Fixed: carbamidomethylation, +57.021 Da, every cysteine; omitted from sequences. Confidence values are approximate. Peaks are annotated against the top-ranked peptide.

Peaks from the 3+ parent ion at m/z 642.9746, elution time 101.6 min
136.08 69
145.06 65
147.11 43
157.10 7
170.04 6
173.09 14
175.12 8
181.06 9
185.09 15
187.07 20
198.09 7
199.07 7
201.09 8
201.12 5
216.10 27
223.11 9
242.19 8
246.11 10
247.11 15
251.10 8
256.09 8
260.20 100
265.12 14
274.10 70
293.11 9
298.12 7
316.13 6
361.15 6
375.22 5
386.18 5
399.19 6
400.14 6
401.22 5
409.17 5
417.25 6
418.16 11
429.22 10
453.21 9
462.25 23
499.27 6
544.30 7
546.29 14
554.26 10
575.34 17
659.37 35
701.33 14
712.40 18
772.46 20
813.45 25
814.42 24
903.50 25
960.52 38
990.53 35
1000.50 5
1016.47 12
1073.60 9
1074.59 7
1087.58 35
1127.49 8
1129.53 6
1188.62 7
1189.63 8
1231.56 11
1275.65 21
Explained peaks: 147.11 y1; 260.20 y2; 375.22 y3; 462.25 y4; 575.34 y5; 712.40 y6; 813.45 y7; 960.52 y8; 1073.60 y9; 1188.62 y10; 1275.65 y11; 145.06 b2; 274.10 b3; 242.19 y2-H2O; 256.09 b3-H2O; 246.11 a3; 187.07 int. GE; 198.09 int. SQ-H2O; 201.12 int. IS; 216.10 int. SQ; 223.11 int. YS-CO; 251.10 int. YS; 265.12 int. EY-CO; 293.11 int. EY; 386.18 int. FTH; 418.16 int. SQSD; 453.21 int. HISD; 499.27 int. LFTH; 136.08 Imm-Y; 1189.63 y10 M+1
Candidates, best first:
* SGEYSQSDLFTHISDIK, 50%
* SGEYSQSDIFTHISDIK, 50%
Leucine and isoleucine cannot be told apart here.
Observed mass: 1925.902 Da

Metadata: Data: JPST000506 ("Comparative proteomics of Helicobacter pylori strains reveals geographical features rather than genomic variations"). Recorded for this sample: organism: Helicobacter pylori. Proteolysis was carried out with trypsin.